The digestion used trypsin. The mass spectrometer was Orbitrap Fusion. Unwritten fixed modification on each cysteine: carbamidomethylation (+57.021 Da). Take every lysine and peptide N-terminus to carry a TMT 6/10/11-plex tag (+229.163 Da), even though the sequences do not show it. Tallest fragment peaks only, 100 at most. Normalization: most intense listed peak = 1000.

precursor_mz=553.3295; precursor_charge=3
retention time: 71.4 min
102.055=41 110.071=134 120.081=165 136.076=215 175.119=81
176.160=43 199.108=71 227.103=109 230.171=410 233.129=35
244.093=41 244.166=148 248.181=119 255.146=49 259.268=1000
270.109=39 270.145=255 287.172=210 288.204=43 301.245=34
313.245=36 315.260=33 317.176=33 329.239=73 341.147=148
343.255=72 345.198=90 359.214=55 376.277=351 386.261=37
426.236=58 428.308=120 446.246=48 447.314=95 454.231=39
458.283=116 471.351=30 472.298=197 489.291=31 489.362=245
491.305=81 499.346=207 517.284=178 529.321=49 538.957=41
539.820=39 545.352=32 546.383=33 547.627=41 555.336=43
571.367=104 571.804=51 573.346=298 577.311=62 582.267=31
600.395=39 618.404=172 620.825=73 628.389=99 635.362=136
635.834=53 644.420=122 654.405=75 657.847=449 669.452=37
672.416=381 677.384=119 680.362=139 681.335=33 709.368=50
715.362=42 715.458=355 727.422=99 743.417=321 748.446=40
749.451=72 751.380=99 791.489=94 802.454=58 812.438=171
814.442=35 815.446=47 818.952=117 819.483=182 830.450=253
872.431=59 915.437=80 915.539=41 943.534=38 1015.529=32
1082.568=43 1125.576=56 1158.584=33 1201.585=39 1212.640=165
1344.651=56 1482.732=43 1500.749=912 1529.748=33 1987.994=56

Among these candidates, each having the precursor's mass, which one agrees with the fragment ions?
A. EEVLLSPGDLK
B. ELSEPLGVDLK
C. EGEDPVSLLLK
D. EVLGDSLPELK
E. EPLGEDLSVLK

D, sequence EVLGDSLPELK. Per candidate, the matched b and y ions number 3 for A, 4 for B, 3 for C, 11 for D and 3 for E.

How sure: near certain, 99%
Peak assignments:
- imm. E, 102.055
- cleaved tag, 230.171
- b1, 359.214
- y1, 376.277
- b2, 458.283
- y2-H2O, 471.351
- y2, 489.362
- b3, 571.367
- y3-H2O, 600.395
- y3, 618.404
- b4, 628.389
- y4, 715.458
- b5, 743.417
- a6, 802.454
- b6-H2O, 812.438
- b6, 830.450
- a7, 915.539
- b7, 943.534
Probably mixed in: VVAIGEM[+15.9949]GLDYHWDK (4+), giving b2 428.308, y2 491.305, b3 499.346, b5 669.452, y3 677.384, y4 814.442